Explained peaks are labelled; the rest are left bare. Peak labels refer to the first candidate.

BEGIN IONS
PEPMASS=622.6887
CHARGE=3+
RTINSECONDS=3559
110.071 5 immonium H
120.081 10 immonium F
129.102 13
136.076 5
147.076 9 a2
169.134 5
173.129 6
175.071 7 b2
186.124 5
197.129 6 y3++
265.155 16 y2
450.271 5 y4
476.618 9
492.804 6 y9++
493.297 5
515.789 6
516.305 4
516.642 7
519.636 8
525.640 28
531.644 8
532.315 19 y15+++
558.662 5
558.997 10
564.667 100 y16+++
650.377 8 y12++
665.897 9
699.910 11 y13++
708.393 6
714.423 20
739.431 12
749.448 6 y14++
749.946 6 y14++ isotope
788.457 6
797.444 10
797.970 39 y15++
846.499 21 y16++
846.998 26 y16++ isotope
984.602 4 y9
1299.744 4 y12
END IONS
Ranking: {"SSPPVVDTVHGKVLGKFV": "very strong"}
Formula: C86H140N22O24 | Calculated mass: 1865.0411 Da | Precursor error: +1.7 ppm | Observed mass: 1865.044 Da | Residues whose order the peaks leave open: D7-V9, H10-L14, F17-V18

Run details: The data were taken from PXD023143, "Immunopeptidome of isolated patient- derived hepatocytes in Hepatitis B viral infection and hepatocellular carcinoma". The material is from Homo sapiens. Sample conditions: extract: HLA-I bound peptides (immunoprecipitation). The workflow contained no protease digestion step. Instrument: Orbitrap Fusion Lumos, HCD.